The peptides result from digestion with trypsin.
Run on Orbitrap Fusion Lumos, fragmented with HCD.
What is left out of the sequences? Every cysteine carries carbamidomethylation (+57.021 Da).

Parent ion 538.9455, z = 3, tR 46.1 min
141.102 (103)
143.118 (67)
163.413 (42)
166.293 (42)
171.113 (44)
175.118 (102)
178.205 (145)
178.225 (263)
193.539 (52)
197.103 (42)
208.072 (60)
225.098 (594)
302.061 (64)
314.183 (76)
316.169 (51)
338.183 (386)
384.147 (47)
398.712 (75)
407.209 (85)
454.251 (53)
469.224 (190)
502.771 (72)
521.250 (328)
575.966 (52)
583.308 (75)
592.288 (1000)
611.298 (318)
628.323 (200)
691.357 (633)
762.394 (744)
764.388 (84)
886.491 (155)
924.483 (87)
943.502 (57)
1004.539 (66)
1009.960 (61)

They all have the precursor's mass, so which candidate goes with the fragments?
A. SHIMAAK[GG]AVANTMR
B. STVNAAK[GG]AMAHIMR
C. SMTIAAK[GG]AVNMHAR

Selected: A, SHIMAAK[GG]AVANTMR. Matched b and y ions: 13 for A, 2 for B and 2 for C.

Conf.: very strong, 99%
Annotated peaks: {"143.118": "int. AV-28", "171.113": "int. AV", "175.118": "y1", "197.103": "a2", "225.098": "b2", "314.183": "int. AK[GG]", "316.169": "int. IMA", "338.183": "b3", "407.209": "y3", "469.224": "b4", "502.771": "y8^2", "521.250": "y4", "592.288": "y5", "611.298": "b6", "691.357": "y6", "762.394": "y7", "924.483": "b8", "1004.539": "y8"}